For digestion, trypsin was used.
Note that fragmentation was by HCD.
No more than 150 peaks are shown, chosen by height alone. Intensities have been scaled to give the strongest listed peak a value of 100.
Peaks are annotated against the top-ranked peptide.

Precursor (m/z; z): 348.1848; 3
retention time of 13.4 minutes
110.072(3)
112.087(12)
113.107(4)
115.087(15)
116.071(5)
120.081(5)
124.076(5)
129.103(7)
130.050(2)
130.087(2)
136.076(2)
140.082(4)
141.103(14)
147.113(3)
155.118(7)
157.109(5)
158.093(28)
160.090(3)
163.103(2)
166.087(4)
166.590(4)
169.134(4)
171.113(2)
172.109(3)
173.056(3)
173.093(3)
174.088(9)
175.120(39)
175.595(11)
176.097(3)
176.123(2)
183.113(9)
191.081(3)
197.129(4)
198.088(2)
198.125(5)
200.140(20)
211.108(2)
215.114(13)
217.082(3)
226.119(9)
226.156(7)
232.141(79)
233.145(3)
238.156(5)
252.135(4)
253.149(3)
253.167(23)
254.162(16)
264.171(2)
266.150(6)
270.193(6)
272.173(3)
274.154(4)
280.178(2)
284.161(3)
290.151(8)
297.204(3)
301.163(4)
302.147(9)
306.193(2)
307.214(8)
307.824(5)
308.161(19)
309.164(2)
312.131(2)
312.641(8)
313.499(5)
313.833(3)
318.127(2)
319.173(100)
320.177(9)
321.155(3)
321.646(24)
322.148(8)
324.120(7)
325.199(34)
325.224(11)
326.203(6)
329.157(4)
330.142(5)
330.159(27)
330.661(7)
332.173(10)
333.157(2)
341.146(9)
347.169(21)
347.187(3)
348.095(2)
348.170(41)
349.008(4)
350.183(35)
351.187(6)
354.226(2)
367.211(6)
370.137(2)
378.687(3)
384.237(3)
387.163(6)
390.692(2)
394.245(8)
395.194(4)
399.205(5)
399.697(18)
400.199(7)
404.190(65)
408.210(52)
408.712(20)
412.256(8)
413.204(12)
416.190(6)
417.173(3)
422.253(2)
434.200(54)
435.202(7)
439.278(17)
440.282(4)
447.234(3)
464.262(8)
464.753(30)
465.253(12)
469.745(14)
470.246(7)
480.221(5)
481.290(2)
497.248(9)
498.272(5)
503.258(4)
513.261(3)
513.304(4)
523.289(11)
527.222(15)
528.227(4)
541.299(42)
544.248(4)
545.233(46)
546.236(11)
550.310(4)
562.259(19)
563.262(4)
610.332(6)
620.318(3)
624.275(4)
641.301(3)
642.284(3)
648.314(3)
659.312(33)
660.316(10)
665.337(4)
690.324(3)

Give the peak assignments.
  175.120 y1 +R
  232.141 y2 +G
  319.173 y3 +S
  160.090 y3 2+
  434.200 y4 +D
  562.259 y5 +Q
  659.312 y6 +P
  330.159 y6 2+
  408.210 y7 2+ +R
  464.753 y8 2+ +L
  384.237 b3 +NLR
  481.290 b4 +P
  157.109 y1-H2O
  158.093 y1-NH3
  215.114 y2-NH3
  301.163 y3-H2O
  302.147 y3-NH3
  416.190 y4-H2O
  417.173 y4-NH3
  544.248 y5-H2O
  545.233 y5-NH3
  641.301 y6-H2O
  642.284 y6-NH3
  321.155 y6-H2O 2+
  321.646 y6-NH3 2+
  399.205 y7-H2O 2+
  399.697 y7-NH3 2+
  211.108 b2-NH3
  367.211 b3-NH3
  464.262 b4-NH3
  200.140 a2
  198.125 int. PQ-CO
  226.119 int. PQ
  254.162 int. RP
  270.193 int. LR
  341.146 int. PQD
  497.248 int. RPQD
  112.087 imm(R-NH3)
  176.123 y1 iso1
  233.145 y2 iso1
  320.177 y3 iso1
  322.148 y6-NH3 2+ iso1
  330.661 y6 2+ iso1
  400.199 y7-NH3 2+ iso1
  408.712 y7 2+ iso1
  435.202 y4 iso1
  465.253 y8 2+ iso1
  546.236 y5-NH3 iso1
  563.262 y5 iso1
  660.316 y6 iso1

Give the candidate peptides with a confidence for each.
NLRPQDSGR
Match confidence: 99%

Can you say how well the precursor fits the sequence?
Theory gives m/z 348.1845; the error is then +1.0 ppm.

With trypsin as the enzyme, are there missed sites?
No.

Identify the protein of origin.
Obscurin (OBSCN, Q5VST9), residues 3245 to 3253.